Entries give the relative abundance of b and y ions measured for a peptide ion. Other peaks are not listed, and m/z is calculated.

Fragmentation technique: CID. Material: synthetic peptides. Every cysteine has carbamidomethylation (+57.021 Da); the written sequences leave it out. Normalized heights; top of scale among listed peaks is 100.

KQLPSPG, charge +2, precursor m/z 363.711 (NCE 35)
173.092 67 y2
257.161 5 b2
260.124 4 y3
326.195 4 b6^2
357.177 74 y4
370.245 41 b3
467.298 5 b4
470.261 17 y5
554.330 100 b5

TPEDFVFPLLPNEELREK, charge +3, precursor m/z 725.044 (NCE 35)
328.150 6 b3
432.257 3 y3
443.177 18 b4
459.238 3 y7^2
507.764 63 y8^2
545.341 9 y4
564.306 16 y9^2
590.246 9 b5
620.848 4 y10^2
669.375 100 y11^2
674.383 6 y5
689.314 16 b6
742.909 98 y12^2
792.443 82 y13^2
803.426 6 y6
836.383 25 b7
865.977 69 y14^2
917.469 7 y7
923.491 90 y15^2
949.488 1 b16^2
988.012 88 y16^2
1014.010 3 b17^2
1014.521 100 y8
1036.539 9 y17^2
1046.519 26 b9
1127.605 6 y9
1159.603 15 b10
1337.742 6 y11

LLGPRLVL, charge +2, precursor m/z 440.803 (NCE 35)
132.102 1 y1
227.175 33 b2
231.170 2 y2
284.197 5 b3
327.719 9 y6^2
375.255 30 b7^2
384.261 2 y7^2
597.408 7 y5
650.435 3 b6
654.430 100 y6
749.503 25 b7
767.514 4 y7